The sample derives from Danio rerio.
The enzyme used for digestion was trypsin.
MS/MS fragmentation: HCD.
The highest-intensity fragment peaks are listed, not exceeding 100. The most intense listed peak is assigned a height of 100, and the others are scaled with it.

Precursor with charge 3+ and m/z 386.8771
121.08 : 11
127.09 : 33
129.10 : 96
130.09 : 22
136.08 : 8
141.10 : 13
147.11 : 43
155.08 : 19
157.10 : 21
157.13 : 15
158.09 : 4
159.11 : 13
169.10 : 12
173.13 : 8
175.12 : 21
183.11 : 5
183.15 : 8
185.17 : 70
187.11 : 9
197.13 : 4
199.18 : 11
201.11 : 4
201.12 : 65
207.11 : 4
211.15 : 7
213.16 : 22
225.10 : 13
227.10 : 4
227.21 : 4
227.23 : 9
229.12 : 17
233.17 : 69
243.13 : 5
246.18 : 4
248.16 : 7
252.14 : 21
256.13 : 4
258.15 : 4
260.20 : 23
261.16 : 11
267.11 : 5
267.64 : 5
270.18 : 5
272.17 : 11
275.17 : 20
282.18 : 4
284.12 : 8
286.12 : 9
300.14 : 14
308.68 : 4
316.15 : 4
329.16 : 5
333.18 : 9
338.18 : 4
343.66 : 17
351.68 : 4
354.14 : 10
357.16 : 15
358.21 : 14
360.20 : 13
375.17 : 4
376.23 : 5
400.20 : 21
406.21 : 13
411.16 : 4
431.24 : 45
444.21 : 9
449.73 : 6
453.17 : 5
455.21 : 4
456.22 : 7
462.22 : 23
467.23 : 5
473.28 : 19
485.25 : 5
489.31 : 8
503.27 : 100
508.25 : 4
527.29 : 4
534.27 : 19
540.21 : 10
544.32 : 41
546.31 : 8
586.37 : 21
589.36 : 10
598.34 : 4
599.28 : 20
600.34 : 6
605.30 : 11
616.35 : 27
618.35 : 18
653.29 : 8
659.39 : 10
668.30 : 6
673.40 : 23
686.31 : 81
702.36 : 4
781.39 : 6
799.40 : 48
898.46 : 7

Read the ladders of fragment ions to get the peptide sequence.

Precursor m/z 386.8771, charge 3+, neutral mass 1157.609 Da.

Stepping through the y ions from the C-terminus, beginning from water plus a proton (19.018):
y1 147.11: +128.09 = K
y 333.18: +186.07 = a gap, perhaps W, or A + D, or E + G
y 462.22: +129.04 = E
y 599.28: +137.06 = H
y 686.31: +87.03 = S
y 799.40: +113.09 = L/I
y 898.46: +99.06 = V
Intact peptide (MH+) less the final y ion: 260.16 = a gap, perhaps F + L/I

From these steps alone: (260.16 Da)VLSHE(186.07 Da)K. Any L could be I.

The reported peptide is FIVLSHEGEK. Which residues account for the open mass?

260.16: FI, 260.152 by calculation
186.07: GE, 186.064 by calculation
The whole peptide comes to 1157.608 Da, against 1157.609 measured.

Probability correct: 99%
Peak labels: 129.10 is y1-H2O+ | 130.09 is y1-NH3+ | 147.11 is y1+ | 233.17 is a2+ | 258.15 is y2-H2O+ | 261.16 is b2+ | 300.14 is y5++ | 316.15 is y3-NH3+ | 333.18 is y3+ | 338.18 is LSH internal | 343.66 is y6++ | 354.14 is SHE internal | 400.20 is y7++ | 411.16 is SHEG internal | 444.21 is y4-H2O+ | 449.73 is y8++ | 453.17 is HEGE internal | 462.22 is y4+ | 467.23 is LSHE internal | 599.28 is y5+ | 668.30 is y6-H2O+ | 686.31 is y6+ | 781.39 is y7-H2O+ | 799.40 is y7+ | 898.46 is y8+